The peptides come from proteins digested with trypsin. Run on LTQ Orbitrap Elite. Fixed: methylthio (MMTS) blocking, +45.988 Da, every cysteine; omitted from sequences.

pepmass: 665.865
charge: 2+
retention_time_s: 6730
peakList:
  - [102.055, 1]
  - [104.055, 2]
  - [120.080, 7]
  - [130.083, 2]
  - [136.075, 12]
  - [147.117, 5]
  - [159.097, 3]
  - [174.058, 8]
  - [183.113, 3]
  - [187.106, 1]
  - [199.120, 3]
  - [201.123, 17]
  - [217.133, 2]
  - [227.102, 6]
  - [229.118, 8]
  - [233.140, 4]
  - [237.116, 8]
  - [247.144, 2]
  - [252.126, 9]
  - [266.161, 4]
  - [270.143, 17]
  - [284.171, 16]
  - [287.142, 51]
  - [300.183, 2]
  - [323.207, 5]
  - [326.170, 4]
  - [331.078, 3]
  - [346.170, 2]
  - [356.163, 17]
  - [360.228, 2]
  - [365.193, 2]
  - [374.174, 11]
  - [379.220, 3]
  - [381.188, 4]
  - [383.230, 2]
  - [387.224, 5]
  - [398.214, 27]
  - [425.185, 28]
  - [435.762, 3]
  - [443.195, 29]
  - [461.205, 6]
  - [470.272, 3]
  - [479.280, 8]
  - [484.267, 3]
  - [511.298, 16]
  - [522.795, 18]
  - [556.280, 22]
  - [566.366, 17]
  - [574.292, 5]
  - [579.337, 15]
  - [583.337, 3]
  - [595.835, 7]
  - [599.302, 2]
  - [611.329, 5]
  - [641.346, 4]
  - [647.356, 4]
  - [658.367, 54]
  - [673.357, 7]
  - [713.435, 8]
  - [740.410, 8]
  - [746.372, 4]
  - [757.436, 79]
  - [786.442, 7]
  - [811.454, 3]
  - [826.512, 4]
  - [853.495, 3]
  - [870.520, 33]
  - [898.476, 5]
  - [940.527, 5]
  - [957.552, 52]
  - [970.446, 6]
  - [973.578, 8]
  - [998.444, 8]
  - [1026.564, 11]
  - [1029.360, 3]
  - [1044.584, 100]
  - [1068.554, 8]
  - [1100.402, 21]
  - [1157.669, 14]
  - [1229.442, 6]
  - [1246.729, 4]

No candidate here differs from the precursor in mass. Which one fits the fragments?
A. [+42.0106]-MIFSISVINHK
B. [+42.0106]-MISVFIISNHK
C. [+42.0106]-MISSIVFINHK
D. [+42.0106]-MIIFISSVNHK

Answer: C

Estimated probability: 0.99
Explained peaks: 120.080: imm. F; 174.058: b1; 183.113: int IS-H2O; 201.123: int IS; 247.144: int VF; 266.161: y2-H2O; 284.171: y2; 287.142: b2; 356.163: b3-H2O; 360.228: int IVF; 365.193: int INH; 374.174: b3; 379.220: y6 2+; 381.188: y3-NH3; 387.224: int SSIV; 398.214: y3; 435.762: y7 2+; 443.195: b4-H2O; 461.205: b4; 470.272: y8-H2O 2+; 479.280: y8 2+; 511.298: y4; 522.795: y9 2+; 556.280: b5-H2O; 574.292: b5; 579.337: y10 2+; 641.346: y5-NH3; 658.367: y5; 673.357: b6; 740.410: y6-NH3; 757.436: y6; 853.495: y7-NH3; 870.520: y7; 940.527: y8-NH3; 957.552: y8; 1026.564: y9-H2O; 1044.584: y9; 1157.669: y10